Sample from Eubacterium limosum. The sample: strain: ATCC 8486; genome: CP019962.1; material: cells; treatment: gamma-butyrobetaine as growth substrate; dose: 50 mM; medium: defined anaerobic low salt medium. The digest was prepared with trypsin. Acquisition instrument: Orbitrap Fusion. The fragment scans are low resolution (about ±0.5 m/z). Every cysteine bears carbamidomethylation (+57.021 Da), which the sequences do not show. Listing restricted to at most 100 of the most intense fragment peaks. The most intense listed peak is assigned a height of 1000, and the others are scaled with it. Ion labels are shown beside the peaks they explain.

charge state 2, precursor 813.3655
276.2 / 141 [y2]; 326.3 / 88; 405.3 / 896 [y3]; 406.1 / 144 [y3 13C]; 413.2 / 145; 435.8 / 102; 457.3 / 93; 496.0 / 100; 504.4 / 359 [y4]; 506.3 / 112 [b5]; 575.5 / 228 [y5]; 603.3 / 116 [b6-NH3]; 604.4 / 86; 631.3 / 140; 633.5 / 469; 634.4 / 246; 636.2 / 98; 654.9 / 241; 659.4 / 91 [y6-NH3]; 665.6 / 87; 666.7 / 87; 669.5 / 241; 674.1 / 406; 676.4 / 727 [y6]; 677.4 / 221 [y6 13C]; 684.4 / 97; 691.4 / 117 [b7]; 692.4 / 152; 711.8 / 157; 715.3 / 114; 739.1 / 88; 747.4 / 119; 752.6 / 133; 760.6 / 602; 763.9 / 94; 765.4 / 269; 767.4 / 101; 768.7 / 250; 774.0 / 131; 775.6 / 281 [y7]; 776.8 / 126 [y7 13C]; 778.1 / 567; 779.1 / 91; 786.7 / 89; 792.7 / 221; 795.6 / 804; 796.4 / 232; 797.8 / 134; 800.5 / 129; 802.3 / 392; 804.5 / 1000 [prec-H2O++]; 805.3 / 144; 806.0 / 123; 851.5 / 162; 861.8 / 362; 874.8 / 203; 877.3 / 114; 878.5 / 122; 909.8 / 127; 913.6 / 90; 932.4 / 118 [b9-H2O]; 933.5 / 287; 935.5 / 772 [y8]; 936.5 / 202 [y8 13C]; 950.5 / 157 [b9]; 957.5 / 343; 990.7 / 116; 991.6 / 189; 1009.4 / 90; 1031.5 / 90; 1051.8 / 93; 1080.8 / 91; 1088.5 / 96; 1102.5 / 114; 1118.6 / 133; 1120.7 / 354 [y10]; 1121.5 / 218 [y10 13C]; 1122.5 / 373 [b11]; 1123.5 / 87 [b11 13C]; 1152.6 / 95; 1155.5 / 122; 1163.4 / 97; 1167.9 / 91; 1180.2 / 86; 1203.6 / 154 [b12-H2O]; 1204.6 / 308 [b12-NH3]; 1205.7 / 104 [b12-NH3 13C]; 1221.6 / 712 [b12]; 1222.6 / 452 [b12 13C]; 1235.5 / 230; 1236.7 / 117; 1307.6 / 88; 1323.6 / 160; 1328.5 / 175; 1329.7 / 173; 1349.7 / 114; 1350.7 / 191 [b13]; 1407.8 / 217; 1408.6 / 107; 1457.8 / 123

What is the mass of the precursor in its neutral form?
The neutral mass is 1624.716 Da, from (m/z − 1.00728) × 2.

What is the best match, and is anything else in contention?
{"GFDADNACVTAVETR": "99%"}

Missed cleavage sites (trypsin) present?
Missed cleavages: none.